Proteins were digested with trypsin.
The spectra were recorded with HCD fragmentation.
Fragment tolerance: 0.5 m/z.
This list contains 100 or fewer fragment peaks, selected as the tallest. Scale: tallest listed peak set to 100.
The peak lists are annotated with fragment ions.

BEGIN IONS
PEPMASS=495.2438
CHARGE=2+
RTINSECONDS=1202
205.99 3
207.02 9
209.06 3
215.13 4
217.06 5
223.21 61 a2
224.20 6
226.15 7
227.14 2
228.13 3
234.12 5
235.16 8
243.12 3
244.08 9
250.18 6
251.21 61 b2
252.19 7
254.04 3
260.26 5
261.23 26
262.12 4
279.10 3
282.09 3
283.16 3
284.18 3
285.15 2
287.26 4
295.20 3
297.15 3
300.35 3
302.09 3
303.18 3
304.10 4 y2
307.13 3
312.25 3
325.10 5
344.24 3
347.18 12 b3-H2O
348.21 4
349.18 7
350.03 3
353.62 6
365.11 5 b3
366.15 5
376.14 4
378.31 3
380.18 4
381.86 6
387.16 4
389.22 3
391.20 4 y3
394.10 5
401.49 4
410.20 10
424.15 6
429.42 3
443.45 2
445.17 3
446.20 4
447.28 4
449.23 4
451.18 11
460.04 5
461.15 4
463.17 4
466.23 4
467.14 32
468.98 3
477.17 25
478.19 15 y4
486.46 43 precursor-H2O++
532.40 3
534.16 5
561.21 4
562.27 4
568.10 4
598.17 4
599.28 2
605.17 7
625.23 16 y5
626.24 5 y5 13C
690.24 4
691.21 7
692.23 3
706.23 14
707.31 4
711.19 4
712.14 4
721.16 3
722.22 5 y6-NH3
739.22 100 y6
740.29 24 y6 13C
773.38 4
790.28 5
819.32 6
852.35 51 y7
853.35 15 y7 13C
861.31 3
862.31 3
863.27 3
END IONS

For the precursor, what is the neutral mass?
The calculation (m/z − 1.00728) × 2 returns 988.473 Da.

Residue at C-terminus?
R (arginine).

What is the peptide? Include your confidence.
HLNFSSER - high, 99%

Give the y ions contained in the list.
y2, y3, y4, y5, y6 and y7.

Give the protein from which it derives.
Uncharacterized protein YqhQ (yqhQ, P54515), residues 76 to 83.